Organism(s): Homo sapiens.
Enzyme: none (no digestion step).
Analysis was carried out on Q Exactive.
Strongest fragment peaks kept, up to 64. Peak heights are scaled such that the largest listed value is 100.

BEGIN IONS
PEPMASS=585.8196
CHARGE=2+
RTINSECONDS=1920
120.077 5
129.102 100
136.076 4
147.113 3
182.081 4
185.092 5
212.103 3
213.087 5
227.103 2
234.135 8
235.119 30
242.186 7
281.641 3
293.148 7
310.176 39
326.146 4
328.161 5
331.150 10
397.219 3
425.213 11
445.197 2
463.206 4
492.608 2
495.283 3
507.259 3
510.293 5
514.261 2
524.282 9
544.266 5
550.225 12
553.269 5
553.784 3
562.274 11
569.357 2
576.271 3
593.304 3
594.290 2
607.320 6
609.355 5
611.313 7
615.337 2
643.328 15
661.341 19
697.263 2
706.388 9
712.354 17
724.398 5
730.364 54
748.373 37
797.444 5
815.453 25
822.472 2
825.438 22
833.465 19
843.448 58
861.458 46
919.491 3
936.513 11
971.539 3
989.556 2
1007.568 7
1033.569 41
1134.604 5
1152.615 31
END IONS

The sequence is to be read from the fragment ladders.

Precursor neutral mass is 1169.625 Da (m/z 585.8196, charge state 2+).

y ladder (C-terminus first), start = water + proton (19.018):
y1 182.081: +163.063 = Y
y2 310.176: +128.095 = K
y4 510.293: +200.117 = possibly L/I + S, or T + V
y5 609.355: +99.062 = V
y7 822.472: +213.117 = possibly G + R, or N + V
y8 936.513: +114.041 = N
y9 1033.569: +97.056 = P
From the last y ion up to MH+: 137.06 = H

Reading the b ions from the N-terminus, with a proton (1.007) as the start:
b2 235.119: +234.112 = possibly A + Y, or F + S, or H + P
b4 463.206: +228.087 = possibly M + P, or N + N
b5 562.274: +99.068 = V
b6 661.341: +99.067 = V
b7 748.373: +87.032 = S
b8 861.458: +113.085 = L/I
b9 989.556: +128.098 = K
Gap between the last b ion and the whole peptide (MH+, less water): 163.07 = Y

Across the two ladders, b 463.206 to the complement of y 822.472: 114.04 = N

We match the spectrum to HPNNVVSIKY, calculated mass 1169.619 Da. Note that the steps do not separate L from I.

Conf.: 99%
Identified fragments: 136.076 imm Y | 182.081 y1 | 212.103 int PN | 235.119 b2 | 242.186 int IK | 281.641 b5^2+ | 293.148 y2-NH3 | 310.176 y2 | 326.146 int PNN | 328.161 int NNV | 331.150 b3-H2O | 425.213 int PNNV | 445.197 b4-H2O | 463.206 b4 | 495.283 b9^2+ | 510.293 y4 | 524.282 int PNNVV | 544.266 b5-H2O | 562.274 b5 | 609.355 y5 | 611.313 int PNNVVS | 643.328 b6-H2O | 661.341 b6 | 730.364 b7-H2O | 748.373 b7 | 822.472 y7 | 833.465 a8 | 843.448 b8-H2O | 861.458 b8 | 919.491 y8-NH3 | 936.513 y8 | 971.539 b9-H2O | 989.556 b9 | 1033.569 y9